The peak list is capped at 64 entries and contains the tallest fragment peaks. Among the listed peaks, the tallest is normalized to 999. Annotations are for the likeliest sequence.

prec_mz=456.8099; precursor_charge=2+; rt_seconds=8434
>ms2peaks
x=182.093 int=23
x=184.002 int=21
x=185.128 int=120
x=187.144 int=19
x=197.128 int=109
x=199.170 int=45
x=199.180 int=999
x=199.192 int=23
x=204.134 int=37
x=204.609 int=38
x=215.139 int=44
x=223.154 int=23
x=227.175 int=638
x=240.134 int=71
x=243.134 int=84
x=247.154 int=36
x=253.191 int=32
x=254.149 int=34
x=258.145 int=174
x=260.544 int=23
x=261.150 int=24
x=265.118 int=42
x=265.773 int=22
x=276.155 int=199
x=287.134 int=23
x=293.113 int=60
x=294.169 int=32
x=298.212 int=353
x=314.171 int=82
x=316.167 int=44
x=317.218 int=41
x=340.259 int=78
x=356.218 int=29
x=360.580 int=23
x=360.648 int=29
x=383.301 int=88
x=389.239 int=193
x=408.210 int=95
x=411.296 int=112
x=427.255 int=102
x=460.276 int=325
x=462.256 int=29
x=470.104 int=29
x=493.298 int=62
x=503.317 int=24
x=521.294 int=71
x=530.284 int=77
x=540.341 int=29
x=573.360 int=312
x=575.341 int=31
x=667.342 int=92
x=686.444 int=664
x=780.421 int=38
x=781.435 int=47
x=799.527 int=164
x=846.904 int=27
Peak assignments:
* 199.180 = a2
* 686.444 = y6
* 227.175 = b2
* 298.212 = internal LLA
* 460.276 = y4
* 573.360 = y5
* 276.155 = y2
* 389.239 = y3
* 258.145 = y2-H2O
* 799.527 = y7
* 185.128 = internal LA
* 411.296 = internal LLLA
* 427.255 = internal LALE
* 243.134 = internal LE
* 314.171 = internal ALE
* 340.259 = b3
* 215.139 = internal LE-CO
Likeliest peptide: LLLLALEK
Estimated confidence: 95%
Modifications: none | Formula: C44H81N9O11 | Intensity explained: 74% | Bonds covered: 6 of 7 | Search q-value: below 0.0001 | Precursor neutral mass: 911.605 Da | Stretches of unproven order: E7-K8

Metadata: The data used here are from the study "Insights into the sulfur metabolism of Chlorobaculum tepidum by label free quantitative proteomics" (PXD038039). Sample from Chlorobaculum tepidum TLS. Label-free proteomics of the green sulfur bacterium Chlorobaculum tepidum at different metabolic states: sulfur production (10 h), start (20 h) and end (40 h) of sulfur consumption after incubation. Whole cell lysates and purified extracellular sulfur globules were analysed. Conditions of this sample: material: whole cell lysate; time: 20 hours post incubation. The proteins underwent trypsin digestion. Dissociation method: HCD.